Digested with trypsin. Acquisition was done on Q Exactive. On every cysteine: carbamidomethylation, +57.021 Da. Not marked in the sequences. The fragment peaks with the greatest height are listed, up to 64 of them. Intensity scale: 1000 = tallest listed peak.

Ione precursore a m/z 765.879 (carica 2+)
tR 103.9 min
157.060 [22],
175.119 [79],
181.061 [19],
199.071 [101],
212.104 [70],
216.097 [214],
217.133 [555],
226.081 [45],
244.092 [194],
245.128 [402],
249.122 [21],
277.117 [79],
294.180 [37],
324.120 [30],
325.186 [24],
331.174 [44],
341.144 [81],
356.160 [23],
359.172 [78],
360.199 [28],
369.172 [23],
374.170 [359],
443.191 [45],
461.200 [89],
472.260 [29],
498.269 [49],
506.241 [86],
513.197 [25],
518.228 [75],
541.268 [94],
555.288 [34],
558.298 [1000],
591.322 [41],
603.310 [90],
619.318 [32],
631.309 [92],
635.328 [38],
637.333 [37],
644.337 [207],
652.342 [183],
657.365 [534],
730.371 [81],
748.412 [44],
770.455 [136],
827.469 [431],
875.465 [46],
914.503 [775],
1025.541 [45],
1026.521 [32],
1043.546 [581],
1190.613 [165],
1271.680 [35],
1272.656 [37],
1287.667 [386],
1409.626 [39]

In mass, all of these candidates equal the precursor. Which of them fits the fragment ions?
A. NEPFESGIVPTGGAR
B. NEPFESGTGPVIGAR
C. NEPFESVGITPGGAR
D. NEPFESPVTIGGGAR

It's A: NEPFESGIVPTGGAR. Matched fragment ions of the b and y series: 13 for A, 10 for B, 11 for C and 10 for D.

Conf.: 99%
Assignments: y6+ (558.298), y10+ (914.503), y11+ (1043.546), int PF-CO (217.133), y7+ (657.365), y9+ (827.469), int PF (245.128), y13+ (1287.667), int EPF (374.170), a2+ (216.097), y13++ (644.337), b2+ (244.092), y12+ (1190.613), y8+ (770.455), y6-NH3+ (541.268), int PFESGI (631.309), int PFES (461.200), b3+ (341.144), y1+ (175.119), int FE (277.117), y11-H2O+ (1025.541), b2-H2O+ (226.081), y13-H2O++ (635.328), y11-NH3+ (1026.521), b3-NH3+ (324.120), y4+ (360.199), int EPF-H2O (356.160), int FE-CO (249.122)